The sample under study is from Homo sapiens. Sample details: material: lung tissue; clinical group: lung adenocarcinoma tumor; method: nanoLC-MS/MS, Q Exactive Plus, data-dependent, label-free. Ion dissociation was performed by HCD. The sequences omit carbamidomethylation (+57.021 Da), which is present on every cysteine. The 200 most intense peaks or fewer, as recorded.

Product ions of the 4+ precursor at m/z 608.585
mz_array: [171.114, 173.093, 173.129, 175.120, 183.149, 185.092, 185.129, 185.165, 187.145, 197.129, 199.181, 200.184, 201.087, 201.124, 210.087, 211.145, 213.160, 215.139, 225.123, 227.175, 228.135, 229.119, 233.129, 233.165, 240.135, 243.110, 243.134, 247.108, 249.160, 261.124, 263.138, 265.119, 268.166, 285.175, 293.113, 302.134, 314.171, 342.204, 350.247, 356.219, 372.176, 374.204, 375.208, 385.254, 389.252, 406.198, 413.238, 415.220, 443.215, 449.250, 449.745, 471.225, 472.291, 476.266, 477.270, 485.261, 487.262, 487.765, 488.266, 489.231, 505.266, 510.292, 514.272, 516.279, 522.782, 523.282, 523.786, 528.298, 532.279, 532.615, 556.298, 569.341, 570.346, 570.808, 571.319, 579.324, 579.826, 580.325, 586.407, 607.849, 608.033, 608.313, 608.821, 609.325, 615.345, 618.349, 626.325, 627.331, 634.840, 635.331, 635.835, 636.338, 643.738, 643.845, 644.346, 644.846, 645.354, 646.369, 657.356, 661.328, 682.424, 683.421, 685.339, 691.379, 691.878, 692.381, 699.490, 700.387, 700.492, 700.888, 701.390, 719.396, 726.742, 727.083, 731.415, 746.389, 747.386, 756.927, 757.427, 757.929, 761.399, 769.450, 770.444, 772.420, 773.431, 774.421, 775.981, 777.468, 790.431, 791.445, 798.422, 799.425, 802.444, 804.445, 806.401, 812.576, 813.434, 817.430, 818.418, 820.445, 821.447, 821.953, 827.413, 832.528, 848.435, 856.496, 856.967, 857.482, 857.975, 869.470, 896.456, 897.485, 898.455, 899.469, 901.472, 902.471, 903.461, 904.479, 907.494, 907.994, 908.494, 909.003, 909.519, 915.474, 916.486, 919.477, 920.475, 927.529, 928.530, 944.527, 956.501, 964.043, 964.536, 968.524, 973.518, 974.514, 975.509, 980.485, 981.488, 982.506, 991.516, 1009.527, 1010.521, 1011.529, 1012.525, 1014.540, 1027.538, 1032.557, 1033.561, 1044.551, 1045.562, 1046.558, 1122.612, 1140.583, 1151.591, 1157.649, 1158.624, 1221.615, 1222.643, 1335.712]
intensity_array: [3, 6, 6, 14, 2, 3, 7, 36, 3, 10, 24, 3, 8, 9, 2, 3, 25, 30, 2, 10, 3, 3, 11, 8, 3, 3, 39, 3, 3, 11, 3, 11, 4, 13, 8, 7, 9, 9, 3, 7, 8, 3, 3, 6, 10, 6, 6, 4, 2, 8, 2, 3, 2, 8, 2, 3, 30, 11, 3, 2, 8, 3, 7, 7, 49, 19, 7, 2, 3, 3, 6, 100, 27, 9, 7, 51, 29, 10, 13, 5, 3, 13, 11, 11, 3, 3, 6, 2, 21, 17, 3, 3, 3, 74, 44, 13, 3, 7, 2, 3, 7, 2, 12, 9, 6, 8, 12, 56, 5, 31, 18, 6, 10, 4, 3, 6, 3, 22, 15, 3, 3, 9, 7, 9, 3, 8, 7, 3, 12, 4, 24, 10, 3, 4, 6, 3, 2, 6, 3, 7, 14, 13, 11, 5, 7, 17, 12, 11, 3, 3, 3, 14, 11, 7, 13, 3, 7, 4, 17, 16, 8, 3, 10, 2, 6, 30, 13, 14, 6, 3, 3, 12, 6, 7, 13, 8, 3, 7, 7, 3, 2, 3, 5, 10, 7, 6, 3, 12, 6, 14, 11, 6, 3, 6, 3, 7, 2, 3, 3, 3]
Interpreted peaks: 389.25 [y3]; 731.42 [y6]; 802.44 [y7]; 916.49 [y8]; 973.52 [y9]; 487.26 [y9 2+]; 1044.55 [y10]; 522.78 [y10 2+]; 1157.65 [y11]; 579.32 [y11 2+]; 643.85 [y12 2+]; 700.39 [y13 2+]; 756.93 [y14 2+]; 821.45 [y15 2+]; 856.97 [y16 2+]; 907.49 [y17 2+]; 964.04 [y18 2+]; 213.16 [b2]; 342.20 [b3]; 505.27 [b4]; 618.35 [b5]; 719.40 [b6]; 790.43 [b7]; 919.48 [b8]; 1032.56 [b9]; 449.75 [y8-H2O 2+]; 956.50 [y9-NH3]; 1027.54 [y10-NH3]; 514.27 [y10-NH3 2+]; 570.81 [y11-NH3 2+]; 634.84 [y12-H2O 2+]; 635.33 [y12-NH3 2+]; 691.38 [y13-H2O 2+]; 772.42 [b7-H2O]; 901.47 [b8-H2O]; 1014.54 [b9-H2O]; 185.17 [a2]; 477.27 [a4]; 173.09 [int. TA]; 185.13 [int. LA]; 187.15 [int. LT-CO]; 197.13 [int. LT-H2O]; 199.18 [int. IL-CO]; 201.09 [int. AE]; 215.14 [int. LT]; 225.12 [int. LE-H2O]; 227.18 [int. IL]; 243.11 [int. AGN]; 243.13 [int. LE]; 265.12 [int. EY-CO]; 293.11 [int. EY]; 302.13 [int. TAE]; 314.17 [int. AEI]; 356.22 [int. EIL]; 406.20 [int. LEY]; 415.22 [int. LTAE]; 485.26 [int. EILE]; 200.18 [int. IL-CO iso1]; 487.77 [y9 2+ iso1]; 488.27 [y9 2+ iso2]; 523.28 [y10 2+ iso1]; 523.79 [y10 2+ iso2]; 579.83 [y11 2+ iso1]; 580.33 [y11 2+ iso2]; 635.84 [y12-NH3 2+ iso1]; 636.34 [y12-NH3 2+ iso2]; 644.35 [y12 2+ iso1]; 644.85 [y12 2+ iso2]; 645.35 [y12 2+ iso3]; 691.88 [y13-H2O 2+ iso1]; 692.38 [y13-H2O 2+ iso2]; 700.89 [y13 2+ iso1]; 701.39 [y13 2+ iso2]; 757.43 [y14 2+ iso1]; 757.93 [y14 2+ iso2]; 821.95 [y15 2+ iso1]; 902.47 [b8-H2O iso1]; 907.99 [y17 2+ iso1]; 908.49 [y17 2+ iso2]; 909.00 [y17 2+ iso3]; 920.48 [b8 iso1]; 964.54 [y18 2+ iso1]; 974.51 [y9 iso1]; 975.51 [y9 iso2]; 1033.56 [b9 iso1]; 1045.56 [y10 iso1]; 1046.56 [y10 iso2]
Match: VLEYLTAEILELAGNAARDNKK 99%
Chemical formula: C107H179N29O35
Share of listed intensity explained: 60%
Bonds covered: 16 of 21
Neutral mass: 2430.311 Da
Residues whose order the peaks leave open: V1-L2, A17-D19, N20-K22